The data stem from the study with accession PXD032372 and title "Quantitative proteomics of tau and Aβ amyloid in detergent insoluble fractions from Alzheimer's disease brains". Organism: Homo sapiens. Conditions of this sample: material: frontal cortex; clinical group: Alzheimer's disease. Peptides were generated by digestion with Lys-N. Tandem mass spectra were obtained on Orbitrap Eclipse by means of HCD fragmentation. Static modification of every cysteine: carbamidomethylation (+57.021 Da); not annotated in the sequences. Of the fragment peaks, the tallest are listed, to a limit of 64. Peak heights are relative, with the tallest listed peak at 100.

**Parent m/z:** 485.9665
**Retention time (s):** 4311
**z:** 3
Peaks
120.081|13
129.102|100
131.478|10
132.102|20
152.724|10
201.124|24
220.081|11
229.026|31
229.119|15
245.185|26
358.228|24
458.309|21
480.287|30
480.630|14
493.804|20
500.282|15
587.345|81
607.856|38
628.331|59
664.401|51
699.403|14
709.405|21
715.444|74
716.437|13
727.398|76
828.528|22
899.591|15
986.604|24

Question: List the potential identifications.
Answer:
  KLDISAIKEIRLG - 99%

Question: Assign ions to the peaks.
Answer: 201.124 is int IS, 229.119 is int LD, 358.228 is y6^2, 458.309 is y4, 480.287 is precursor-NH3^3, 493.804 is y9^2, 587.345 is y5, 607.856 is y11^2, 664.401 is y12^2, 715.444 is y6, 828.528 is y7, 986.604 is y9

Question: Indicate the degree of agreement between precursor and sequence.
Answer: With a calculated m/z of 485.9680, the error comes to -3.0 ppm.